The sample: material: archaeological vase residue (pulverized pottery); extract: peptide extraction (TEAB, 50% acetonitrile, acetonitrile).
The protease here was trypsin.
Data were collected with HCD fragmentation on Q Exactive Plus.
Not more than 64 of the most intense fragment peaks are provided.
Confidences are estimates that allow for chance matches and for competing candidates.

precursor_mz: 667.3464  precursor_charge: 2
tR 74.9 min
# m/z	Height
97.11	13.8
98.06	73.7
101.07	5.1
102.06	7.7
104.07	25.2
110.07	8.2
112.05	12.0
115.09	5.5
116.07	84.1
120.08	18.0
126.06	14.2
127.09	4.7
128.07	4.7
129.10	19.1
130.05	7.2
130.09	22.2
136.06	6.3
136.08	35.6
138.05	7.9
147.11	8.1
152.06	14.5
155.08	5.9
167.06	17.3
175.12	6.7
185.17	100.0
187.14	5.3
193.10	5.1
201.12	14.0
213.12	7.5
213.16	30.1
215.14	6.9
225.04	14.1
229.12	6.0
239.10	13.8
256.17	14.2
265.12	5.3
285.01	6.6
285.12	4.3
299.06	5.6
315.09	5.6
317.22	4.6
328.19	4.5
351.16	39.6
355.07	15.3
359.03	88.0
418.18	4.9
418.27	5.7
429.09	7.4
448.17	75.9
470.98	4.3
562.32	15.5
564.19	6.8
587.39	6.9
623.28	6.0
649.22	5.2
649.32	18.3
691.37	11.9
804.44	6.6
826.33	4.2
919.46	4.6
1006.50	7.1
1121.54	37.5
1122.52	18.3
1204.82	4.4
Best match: VIDSDLEGSTGLK - secure
Modified residues: none; Molecular formula: C56H96N14O23; Theoretical neutral mass: 1332.6773 Da; Precursor error: +0.7 ppm; Intensity explained: 27%; Observed mass: 1332.678 Da; Termini: one end was not made by the enzyme
Peak identities:
| m/z | ion |
|---|---|
| 102.06 | imm. E |
| 129.10 | y1-H2O |
| 130.09 | y1-NH3 |
| 147.11 | y1 |
| 185.17 | a2 |
| 213.16 | b2 |
| 317.22 | y3 |
| 328.19 | b3 |
| 418.27 | y4 |
| 562.32 | y6 |
| 691.37 | y7 |
| 804.44 | y8 |
| 919.46 | y9 |
| 1006.50 | y10 |
| 1121.54 | y11 |